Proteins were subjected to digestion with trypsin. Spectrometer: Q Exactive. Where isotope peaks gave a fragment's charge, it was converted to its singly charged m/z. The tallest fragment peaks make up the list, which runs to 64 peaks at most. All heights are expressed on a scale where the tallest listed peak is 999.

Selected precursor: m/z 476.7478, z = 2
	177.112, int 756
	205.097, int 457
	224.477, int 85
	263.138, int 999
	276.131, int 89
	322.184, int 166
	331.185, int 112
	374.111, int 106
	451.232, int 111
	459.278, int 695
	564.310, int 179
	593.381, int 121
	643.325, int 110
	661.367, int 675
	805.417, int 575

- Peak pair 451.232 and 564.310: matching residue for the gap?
  The step is 113.078; leucine or isoleucine (L/I) has residue mass 113.084 and matches it.

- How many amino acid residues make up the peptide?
  Peptide length = 8 residues.

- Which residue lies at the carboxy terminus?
  Arginine (R).

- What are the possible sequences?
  {"FGSPLEFR": "99%"}

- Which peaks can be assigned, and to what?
  y2 322.184, y3 451.232, y4 564.310, y5 661.367, y5(2+) 331.185, y7 805.417, b2 205.097

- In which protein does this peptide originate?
  Serine/arginine repetitive matrix protein 2 (SRRM2, Q9UQ35), residues 1327 to 1334.

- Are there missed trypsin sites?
  No missed cleavages.

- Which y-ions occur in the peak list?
  y2, y3, y4, y5 and y7.